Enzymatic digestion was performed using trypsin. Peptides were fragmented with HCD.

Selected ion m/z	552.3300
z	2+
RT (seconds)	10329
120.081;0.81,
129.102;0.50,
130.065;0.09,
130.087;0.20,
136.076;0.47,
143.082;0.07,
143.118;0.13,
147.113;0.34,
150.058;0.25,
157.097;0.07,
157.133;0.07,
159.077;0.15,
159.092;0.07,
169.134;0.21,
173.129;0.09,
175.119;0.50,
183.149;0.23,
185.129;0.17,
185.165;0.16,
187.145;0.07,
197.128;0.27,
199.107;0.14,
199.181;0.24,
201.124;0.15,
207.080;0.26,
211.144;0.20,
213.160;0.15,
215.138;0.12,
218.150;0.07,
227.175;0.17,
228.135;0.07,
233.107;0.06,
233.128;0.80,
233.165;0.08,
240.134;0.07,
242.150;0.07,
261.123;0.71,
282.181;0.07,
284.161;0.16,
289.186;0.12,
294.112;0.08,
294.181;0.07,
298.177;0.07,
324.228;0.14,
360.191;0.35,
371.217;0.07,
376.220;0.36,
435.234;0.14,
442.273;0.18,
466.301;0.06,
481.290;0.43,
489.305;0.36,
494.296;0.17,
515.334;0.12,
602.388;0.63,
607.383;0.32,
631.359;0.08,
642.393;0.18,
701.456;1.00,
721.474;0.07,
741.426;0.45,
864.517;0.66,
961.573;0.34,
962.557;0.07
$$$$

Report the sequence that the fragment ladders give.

Neutral precursor mass: 1102.645 Da, from m/z 552.3300 at charge 2+.

y series read C-terminus first; origin at water plus a proton (19.018):
y1 147.113: +128.095 = K
y2 218.150: +71.037 = A
y3 289.186: +71.036 = A
y4 376.220: +87.034 = S
y5 489.305: +113.085 = L/I
y6 602.388: +113.083 = L/I
y7 701.456: +99.068 = V
y8 864.517: +163.061 = Y
y9 961.573: +97.056 = P
Beyond the last y ion, up to the whole peptide (MH+): 142.08 = tentatively A + A

b ions in order from the N-terminus, measured from a proton (1.007):
b(n) 143.082: +142.075 = tentatively A + A
b(n) 240.134: +97.052 = P

So far the sequence reads {142.075}PYVLLSAAK, with masses in place of the unread parts. Any L could be I.

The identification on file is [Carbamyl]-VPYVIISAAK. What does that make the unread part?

142.075 Da is [Carbamyl]-V, whose residues add up to 142.074.
Its calculated mass is 1102.639 Da, and the precursor gives 1102.645.

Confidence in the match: probable
Fragment matches:
701.456,y7
864.517,y8
602.388,y6
129.102,y1-H2O
136.076,immonium Y
481.290,y9(2+)
489.305,y5
376.220,y4
360.191,internal PYV
961.573,y9
147.113,y1
130.087,y1-NH3
201.124,y2-NH3
289.186,y3
143.082,b1
240.134,b2
218.150,y2